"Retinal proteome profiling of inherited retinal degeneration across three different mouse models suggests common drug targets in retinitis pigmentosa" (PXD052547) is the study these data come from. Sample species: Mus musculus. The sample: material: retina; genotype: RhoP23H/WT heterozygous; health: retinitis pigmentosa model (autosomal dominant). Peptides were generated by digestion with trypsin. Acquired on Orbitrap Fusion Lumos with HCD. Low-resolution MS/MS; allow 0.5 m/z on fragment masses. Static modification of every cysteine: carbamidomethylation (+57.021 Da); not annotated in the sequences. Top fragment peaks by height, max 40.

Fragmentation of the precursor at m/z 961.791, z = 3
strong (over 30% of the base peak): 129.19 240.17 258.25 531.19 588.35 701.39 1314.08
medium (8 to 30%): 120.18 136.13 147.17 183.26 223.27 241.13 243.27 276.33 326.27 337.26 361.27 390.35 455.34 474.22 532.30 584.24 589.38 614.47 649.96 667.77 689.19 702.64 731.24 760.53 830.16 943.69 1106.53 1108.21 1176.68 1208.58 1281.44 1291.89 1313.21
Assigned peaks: y3 at 361.27, y4 at 474.22, y5 at 531.19, y6 at 588.35, y7 at 701.39, y9 at 943.69, y10 at 1106.53, y12 at 1291.89, y23++ at 1313.21, b2 at 258.25, b20++ at 1176.68, b2-H2O at 240.17, b3-H2O at 337.26, Imm-F at 120.18, Imm-Y at 136.13, y5 isotope at 532.30, y6 isotope at 589.38
Proposed peptide: EQPLDEEM[Oxidation]KEAFQNAYLELGGLGER as its M+1 isotope
Chance of being right: 0.85
Theoretical neutral mass: 2881.3440 Da | Neutral mass: 2882.351 Da (M+1 peak)